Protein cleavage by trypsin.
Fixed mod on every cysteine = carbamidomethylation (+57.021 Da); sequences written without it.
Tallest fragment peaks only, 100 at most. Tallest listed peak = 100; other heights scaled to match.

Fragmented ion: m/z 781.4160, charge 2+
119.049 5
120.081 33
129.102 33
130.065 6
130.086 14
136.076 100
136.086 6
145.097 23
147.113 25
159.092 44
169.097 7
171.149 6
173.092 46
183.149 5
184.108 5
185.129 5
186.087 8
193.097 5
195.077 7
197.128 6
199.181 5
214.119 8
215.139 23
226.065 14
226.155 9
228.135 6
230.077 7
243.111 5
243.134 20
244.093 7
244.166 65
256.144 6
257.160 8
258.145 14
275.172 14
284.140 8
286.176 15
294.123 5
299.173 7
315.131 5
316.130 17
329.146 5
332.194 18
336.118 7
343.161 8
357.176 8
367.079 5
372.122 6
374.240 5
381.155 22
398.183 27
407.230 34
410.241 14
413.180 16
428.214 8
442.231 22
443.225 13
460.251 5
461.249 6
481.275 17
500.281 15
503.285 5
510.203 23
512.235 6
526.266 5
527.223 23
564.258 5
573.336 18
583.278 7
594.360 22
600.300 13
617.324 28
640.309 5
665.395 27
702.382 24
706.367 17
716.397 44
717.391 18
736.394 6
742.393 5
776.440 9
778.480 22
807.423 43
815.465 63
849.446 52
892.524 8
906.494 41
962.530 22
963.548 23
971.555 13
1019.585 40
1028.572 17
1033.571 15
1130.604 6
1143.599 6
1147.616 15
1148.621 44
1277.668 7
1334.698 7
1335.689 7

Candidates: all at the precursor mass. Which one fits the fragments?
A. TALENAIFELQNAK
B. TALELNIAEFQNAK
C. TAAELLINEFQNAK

A, i.e. TALENAIFELQNAK.

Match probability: 99%
Peak annotations: y1+ = 147.113 | y3+ = 332.194 | y4+ = 460.251 | y5+ = 573.336 | y6+ = 702.382 | y7+ = 849.446 | y8+ = 962.530 | y9+ = 1033.571 | y10+ = 1147.616 | b2+ = 173.092 | b3+ = 286.176 | b6+ = 600.300 | y1-H2O+ = 129.102 | y1-NH3+ = 130.086 | y4-NH3+ = 443.225 | b5-NH3+ = 512.235 | b6-NH3+ = 583.278 | a2+ = 145.097 | int. NAI = 299.173 | int. ENA = 315.131 | int. LEN = 357.176 | int. ALEN = 428.214 | int. IFEL = 503.285 | imm(F) = 120.081 | y8+ M+1 = 963.548